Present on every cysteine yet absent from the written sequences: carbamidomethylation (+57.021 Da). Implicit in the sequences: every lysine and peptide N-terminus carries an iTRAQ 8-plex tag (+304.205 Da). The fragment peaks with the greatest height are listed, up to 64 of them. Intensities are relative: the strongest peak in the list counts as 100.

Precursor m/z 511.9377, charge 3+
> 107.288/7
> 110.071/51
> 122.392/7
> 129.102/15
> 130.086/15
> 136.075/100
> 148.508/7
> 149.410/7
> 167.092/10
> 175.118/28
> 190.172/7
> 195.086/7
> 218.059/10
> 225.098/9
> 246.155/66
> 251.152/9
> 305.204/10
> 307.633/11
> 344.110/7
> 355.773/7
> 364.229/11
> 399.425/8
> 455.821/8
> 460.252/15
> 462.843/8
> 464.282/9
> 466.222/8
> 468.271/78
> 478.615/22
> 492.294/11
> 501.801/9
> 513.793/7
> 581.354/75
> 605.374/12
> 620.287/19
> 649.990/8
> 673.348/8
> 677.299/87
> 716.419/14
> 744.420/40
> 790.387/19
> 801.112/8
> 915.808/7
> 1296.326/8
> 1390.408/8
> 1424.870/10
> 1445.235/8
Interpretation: YLYIGCVDAR, firm, 99%
Theoretical neutral mass: 1532.7964 Da | Explained intensity: 60% | Neutral mass: 1532.791 Da | Order not shown by the fragments: V7-D8
Fragment annotation: imm. Y = 136.075 | y(6) = 677.299 | b(1) = 468.271 | b(2) = 581.354 | y(2) = 246.155 | b(3) = 744.420 | y(1) = 175.118 | y(7) = 790.387 | y(5) = 620.287 | y(4) = 460.252 | a(3) = 716.419 | internal GC = 218.059

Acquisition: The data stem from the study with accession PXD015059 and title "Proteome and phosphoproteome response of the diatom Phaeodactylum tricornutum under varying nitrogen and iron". Sample species: Phaeodactylum tricornutum. The sample: material: cells; fraction: fraction 2. Spectrometer: LTQ Orbitrap Velos.